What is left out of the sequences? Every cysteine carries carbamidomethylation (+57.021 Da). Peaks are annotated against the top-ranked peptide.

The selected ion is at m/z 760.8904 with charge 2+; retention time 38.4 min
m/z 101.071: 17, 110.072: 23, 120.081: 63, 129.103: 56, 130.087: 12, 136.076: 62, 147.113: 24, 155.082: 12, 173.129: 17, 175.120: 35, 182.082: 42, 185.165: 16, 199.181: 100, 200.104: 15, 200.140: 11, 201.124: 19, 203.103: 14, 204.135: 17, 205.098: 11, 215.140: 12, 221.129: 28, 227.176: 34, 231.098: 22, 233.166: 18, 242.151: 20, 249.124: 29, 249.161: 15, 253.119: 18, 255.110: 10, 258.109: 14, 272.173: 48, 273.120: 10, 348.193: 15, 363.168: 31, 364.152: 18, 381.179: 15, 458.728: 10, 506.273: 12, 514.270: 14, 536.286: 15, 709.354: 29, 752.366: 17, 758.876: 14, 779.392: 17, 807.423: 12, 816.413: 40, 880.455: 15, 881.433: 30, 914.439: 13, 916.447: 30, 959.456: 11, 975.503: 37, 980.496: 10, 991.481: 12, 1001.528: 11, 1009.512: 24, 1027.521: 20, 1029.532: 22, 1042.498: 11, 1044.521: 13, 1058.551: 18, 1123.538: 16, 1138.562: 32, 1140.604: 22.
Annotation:
| m/z | ion |
|---|---|
| 182.082 | y1 +Y |
| 253.119 | y2 +A |
| 381.179 | y3 +Q |
| 227.176 | b2 +II |
| 536.286 | b5 +GDH |
| 752.366 | b7 +TD |
| 880.455 | b8 +K |
| 1027.521 | b9 +F |
| 514.270 | b9++ |
| 1140.604 | b10 +I |
| 363.168 | y3-H2O |
| 364.152 | y3-NH3 |
| 1009.512 | b9-H2O |
| 199.181 | a2 |
| 101.071 | Q immonium |
| 110.072 | H immonium |
| 120.081 | F immonium |
| 136.076 | Y immonium |
Peptide candidates:
* IIGDHTDKFIQAY	99%
Molecular formula: C70H105N17O21
Theoretical neutral mass: 1519.7671 Da
Precursor error: -0.6 ppm
Share of listed intensity explained: 38%
Observed mass: 1519.766 Da
Order taken from the database: G3-H5, T6-D7

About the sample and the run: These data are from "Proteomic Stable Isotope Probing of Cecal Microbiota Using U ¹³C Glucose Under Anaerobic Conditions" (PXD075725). Proteomic stable isotope probing was used to identify active members of mouse cecal microbiota that assimilate carbon from glucose. Cecal microbiota were incubated anaerobically in deoxygenated M9 medium with 100% U-13C glucose, and proteins were analysed by metaproteomics to measure 13C incorporation. Recorded for this sample: organism: mouse cecal microbiota; treatment: 100% U-13C glucose labelling; medium: deoxygenated M9 medium with 0.3 g/L sodium thioglycolate; setting: anaerobic incubation. The proteins underwent trypsin digestion. Tandem mass spectra were obtained on Orbitrap Fusion Lumos by means of HCD fragmentation.